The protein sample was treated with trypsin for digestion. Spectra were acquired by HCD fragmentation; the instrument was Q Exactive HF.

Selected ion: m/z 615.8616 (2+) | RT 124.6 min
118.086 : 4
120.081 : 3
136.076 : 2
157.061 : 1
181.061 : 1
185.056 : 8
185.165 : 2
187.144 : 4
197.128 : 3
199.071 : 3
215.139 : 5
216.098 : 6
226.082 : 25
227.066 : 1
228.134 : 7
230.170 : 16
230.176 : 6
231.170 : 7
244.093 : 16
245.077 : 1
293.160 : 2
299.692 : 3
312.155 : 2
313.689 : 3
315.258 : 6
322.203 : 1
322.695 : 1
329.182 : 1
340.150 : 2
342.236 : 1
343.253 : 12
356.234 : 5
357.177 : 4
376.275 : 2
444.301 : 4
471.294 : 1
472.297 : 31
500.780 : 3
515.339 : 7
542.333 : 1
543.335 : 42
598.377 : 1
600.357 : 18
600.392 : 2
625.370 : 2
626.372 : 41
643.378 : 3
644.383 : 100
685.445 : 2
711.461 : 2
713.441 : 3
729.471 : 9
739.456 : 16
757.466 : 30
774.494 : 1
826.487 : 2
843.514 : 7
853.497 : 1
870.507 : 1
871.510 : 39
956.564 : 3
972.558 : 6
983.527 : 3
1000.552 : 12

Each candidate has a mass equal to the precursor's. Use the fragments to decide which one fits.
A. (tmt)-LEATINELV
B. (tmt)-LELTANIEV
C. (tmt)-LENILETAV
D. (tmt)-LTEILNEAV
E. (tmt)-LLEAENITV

Chosen: A ((tmt)-LEATINELV).

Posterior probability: 99%
Fragment annotation:
* 118.086 = y1
* 187.144 = internal TI-CO
* 197.128 = internal TI-H2O
* 215.139 = internal TI
* 216.098 = internal NE-CO
* 226.082 = internal NE-H2O
* 228.134 = internal IN
* 230.170 = intact tag
* 231.170 = y2
* 244.093 = internal NE
* 315.258 = a1
* 329.182 = internal TIN
* 343.253 = b1
* 357.177 = internal INE
* 444.301 = a2
* 472.297 = b2
* 515.339 = a3
* 543.335 = b3
* 626.372 = b4-H2O
* 644.383 = b4
* 729.471 = a5
* 739.456 = b5-H2O
* 757.466 = b5
* 843.514 = a6
* 853.497 = b6-H2O
* 871.510 = b6
* 972.558 = a7
* 983.527 = b7-NH3
* 1000.552 = b7